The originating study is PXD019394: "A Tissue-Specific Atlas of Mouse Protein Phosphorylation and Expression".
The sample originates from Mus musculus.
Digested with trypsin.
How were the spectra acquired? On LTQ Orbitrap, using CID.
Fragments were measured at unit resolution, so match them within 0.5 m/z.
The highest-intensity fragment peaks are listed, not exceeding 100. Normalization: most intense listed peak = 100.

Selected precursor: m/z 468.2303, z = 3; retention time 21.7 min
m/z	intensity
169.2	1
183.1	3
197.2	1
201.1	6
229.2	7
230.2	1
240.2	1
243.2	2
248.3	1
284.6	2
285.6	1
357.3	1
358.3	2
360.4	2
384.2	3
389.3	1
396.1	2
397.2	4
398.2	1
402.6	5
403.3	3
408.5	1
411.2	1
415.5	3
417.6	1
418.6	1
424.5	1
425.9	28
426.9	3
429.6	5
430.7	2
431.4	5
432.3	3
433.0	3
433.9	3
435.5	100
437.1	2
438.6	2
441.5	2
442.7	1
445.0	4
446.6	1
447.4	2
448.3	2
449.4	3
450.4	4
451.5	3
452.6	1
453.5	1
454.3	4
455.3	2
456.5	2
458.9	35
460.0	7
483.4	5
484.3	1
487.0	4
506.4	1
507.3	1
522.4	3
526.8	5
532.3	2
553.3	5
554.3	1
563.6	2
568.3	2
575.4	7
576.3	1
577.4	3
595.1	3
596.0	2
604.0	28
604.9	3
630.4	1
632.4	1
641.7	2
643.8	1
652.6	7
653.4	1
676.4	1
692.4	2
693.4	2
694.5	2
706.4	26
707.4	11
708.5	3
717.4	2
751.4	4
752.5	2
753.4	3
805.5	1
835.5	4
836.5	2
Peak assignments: 360.4 is y3 +QGR, 431.4 is y4 +A, 568.3 is y5 +H, 425.9 is y8(2+) +GPQ, 483.4 is y9(2+) +N(deam), 526.8 is y10(2+) +S, 575.4 is y11(2+) +P, 604.0 is y12(2+) +G, 652.6 is y13(2+) +P, 435.5 is y13(3+), 553.3 is b6, 835.5 is b9 +GPQ, 487.0 is b10(2+) +H, 522.4 is b11(2+) +A, 554.3 is b6 13C, 836.5 is b9 13C
Match: VPGPSN(deam)GPQHAQGR, 0.98
Theoretical neutral mass: 1401.6749 Da
Precursor error: -4.2 ppm
Explained intensity: 47%
Backbone bonds with an ion: 9 of 13
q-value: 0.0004
Precursor neutral mass: 1401.669 Da